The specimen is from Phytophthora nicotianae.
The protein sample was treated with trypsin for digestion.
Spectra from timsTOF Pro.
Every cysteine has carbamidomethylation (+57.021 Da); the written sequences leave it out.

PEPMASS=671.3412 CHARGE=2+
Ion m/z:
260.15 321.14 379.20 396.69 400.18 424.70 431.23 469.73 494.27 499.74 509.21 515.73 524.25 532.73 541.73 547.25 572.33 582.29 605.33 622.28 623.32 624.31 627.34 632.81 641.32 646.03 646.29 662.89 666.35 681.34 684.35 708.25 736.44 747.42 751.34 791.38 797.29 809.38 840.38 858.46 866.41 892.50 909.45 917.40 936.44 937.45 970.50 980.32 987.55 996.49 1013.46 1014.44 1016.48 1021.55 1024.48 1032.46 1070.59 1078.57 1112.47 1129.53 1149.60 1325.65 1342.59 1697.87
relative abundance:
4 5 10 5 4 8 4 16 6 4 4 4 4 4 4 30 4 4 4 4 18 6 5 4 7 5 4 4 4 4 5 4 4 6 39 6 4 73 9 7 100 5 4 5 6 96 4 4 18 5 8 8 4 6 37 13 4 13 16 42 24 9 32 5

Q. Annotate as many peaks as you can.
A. y12 1129.53, y8 751.34, b12 1149.60, b11 1078.57, y11 1032.46, b10 1021.55, y4 321.14, b9 892.50, y10-H2O 917.40

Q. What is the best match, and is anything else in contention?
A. LVPPPSPFGEGASS
P(correct): 0.99
Next best: none in contention